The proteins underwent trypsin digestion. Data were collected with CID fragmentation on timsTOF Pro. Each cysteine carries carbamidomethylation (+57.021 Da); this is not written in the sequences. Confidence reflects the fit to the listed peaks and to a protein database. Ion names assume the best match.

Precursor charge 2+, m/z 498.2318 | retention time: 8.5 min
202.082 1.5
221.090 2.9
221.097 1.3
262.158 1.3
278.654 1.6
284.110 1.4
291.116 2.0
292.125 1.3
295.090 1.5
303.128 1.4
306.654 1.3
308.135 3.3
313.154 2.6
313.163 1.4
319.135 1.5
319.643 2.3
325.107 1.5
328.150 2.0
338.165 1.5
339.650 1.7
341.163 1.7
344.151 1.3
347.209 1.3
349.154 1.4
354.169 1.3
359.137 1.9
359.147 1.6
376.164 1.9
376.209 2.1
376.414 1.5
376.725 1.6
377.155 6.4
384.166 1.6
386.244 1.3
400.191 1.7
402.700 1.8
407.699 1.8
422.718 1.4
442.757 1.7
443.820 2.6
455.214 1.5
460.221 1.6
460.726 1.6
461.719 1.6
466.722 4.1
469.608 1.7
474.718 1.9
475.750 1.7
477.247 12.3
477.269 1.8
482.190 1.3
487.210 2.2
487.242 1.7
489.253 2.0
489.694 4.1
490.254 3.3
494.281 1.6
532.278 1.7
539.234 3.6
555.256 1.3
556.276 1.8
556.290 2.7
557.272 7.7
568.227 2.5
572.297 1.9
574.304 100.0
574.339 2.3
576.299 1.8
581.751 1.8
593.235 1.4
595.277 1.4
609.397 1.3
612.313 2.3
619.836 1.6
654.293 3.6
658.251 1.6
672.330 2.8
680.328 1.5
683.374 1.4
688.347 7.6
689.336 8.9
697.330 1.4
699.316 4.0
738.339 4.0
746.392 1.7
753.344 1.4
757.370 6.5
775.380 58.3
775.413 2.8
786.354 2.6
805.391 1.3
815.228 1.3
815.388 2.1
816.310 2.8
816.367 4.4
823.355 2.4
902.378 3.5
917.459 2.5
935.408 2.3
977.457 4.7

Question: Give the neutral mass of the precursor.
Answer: 994.449 Da, where the mass equals 2 times (m/z − 1.00728).

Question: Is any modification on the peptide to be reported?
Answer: No, there is none to report.

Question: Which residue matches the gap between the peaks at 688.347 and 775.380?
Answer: The observed gap, 87.033, agrees with the residue mass of serine (S), 87.032.

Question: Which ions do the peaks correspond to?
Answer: 262.158 [y2]; 477.247 [y4]; 574.304 [y5]; 688.347 [y6]; 775.380 [y7]; 221.097 [b2]; 460.221 [y4-NH3]; 556.290 [y5-H2O]; 557.272 [y5-NH3]; 278.654 [y5-H2O 2+]; 757.370 [y7-H2O]; 460.726 [y8-H2O 2+]; 313.154 [internal-NPT]; 400.191 [internal-SNPT]

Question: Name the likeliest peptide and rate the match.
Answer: GYSNPTNSR
Confidence: confident, 99%
Close rivals: none found

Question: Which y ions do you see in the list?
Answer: y2, y4, y5, y6 and y7.